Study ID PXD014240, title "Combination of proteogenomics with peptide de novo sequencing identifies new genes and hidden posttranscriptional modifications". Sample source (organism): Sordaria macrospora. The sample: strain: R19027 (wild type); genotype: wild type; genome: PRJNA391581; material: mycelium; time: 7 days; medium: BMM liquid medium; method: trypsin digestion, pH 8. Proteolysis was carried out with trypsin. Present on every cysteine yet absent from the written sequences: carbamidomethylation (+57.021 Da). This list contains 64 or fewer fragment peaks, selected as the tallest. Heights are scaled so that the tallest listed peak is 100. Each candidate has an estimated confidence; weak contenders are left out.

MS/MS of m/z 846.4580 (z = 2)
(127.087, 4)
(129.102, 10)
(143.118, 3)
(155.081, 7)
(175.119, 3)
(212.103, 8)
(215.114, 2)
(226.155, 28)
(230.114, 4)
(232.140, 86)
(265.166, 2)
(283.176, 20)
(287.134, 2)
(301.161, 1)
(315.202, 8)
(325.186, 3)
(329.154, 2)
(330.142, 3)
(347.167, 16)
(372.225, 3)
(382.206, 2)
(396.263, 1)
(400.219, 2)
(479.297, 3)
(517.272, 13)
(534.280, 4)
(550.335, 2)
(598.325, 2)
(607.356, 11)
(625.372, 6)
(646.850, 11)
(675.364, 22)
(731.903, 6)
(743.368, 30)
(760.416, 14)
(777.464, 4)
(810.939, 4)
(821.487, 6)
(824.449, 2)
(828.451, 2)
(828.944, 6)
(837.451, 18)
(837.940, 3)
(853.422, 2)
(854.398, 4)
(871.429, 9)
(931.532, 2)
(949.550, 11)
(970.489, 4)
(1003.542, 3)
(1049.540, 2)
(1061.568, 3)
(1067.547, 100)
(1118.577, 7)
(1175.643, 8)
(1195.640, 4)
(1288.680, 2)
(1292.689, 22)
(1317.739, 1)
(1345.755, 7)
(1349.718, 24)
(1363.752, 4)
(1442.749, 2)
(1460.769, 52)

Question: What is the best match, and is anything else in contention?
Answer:
1. ATGIGPKPVQPEGLN[+0.9840]GR	confident

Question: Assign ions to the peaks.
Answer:
155.08 b2-H2O
175.12 y1
212.10 b3-H2O
215.11 y2-NH3
226.16 PK internal
230.11 b3
232.14 y2
283.18 GPK internal
325.19 b4-H2O
329.15 y3-H2O
330.14 y3-NH3
347.17 y3
372.23 a5
382.21 b5-H2O
396.26 IGPK internal
400.22 b5
517.27 y5
534.28 y10^2+
550.34 PKPVQ internal
598.33 y11^2+
607.36 b7-H2O
625.37 b7
646.85 y12^2+
675.36 y13^2+
731.90 y14^2+
743.37 y7
760.42 y15^2+
810.94 y16^2+
821.49 b9
837.45 prec-H2O^2+
837.94 prec-NH3^2+
853.42 y8-H2O
854.40 y8-NH3
871.43 y8
931.53 b10-H2O
949.55 b10
970.49 y9
1049.54 y10-H2O
1067.55 y10
1175.64 b12
1195.64 y11
1292.69 y12
1345.76 b14
1349.72 y13
1442.75 b15-H2O
1460.77 b15